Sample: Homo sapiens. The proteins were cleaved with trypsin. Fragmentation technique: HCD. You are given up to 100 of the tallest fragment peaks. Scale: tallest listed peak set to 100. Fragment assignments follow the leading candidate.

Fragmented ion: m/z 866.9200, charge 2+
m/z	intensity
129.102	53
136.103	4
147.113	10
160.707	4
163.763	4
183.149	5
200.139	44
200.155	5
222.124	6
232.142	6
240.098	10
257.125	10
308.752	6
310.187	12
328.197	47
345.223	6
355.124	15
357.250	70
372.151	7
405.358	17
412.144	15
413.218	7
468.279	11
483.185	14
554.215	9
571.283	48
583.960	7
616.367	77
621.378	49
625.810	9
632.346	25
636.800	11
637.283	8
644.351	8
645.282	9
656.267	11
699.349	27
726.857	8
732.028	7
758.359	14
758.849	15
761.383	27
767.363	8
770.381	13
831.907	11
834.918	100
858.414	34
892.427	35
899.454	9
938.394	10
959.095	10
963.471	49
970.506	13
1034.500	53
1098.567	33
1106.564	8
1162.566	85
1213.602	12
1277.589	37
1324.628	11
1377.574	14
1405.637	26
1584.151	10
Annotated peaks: 147.113 y1 +K; 357.250 y3 +PL; 632.346 y5 +M(+15.99)Q; 761.383 y6 +E; 892.427 y7 +M; 963.471 y8 +A; 1034.500 y9 +A; 1162.566 y11 +GA; 1277.589 y12 +D; 1405.637 y13 +Q; 767.363 y14++ +Q; 200.139 b2 +AK; 328.197 b3 +Q; 571.283 b5 +QD; 699.349 b7 +GA; 770.381 b8 +A; 129.102 y1-H2O; 468.279 y4-NH3; 970.506 y9-CH4SO; 1098.567 y11-CH4SO; 758.359 y14-H2O++; 758.849 y14-NH3++; 310.187 b3-H2O; 834.918 prec-CH4SO++; 858.414 prec-NH3++; 257.125 int(QQ); 372.151 int(QQD)
Best hit: AKQQDGAAAMEM(+15.99)QPLK [high]
Calculated mass: 1731.8284 Da
Explained intensity: 68%
Cleavages seen: 11 of 15
Protein match: Plasma membrane calcium-transporting ATPase 2 (ATP2B2, Q01814)
Observed mass: 1731.825 Da